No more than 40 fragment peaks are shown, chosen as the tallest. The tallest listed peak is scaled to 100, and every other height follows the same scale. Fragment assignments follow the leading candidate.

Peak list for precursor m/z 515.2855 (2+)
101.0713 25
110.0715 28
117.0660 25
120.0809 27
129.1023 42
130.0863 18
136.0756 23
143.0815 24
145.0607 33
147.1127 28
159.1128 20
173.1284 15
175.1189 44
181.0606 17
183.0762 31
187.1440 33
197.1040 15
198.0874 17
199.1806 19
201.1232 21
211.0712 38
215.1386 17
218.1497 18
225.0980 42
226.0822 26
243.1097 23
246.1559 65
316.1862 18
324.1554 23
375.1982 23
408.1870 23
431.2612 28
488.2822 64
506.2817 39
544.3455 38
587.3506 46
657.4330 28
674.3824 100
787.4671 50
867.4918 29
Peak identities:
y6: 674.3824
y2: 246.1559
y4: 488.2822
y7: 787.4671
y5: 587.3506
y1: 175.1189
b2-H2O: 225.0980
p-H2O²⁺: 506.2817
b2-NH3: 226.0822
a1: 101.0713
y3: 375.1982
b2: 243.1097
internal LS: 201.1232
internal LS-CO: 173.1284
Proposed sequence: QNLSVLEAR
How sure: probable, 90%
Mods: none
Calculated monoisotopic mass: 1028.5615 Da
Intensity explained: 47%
From protein: Aluminum tubes, isoform G (alt, Q960Y8)
Organism: Drosophila melanogaster

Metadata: Material from Drosophila melanogaster was analysed. Proteins were digested with trypsin. These are HCD spectra acquired on Q Exactive.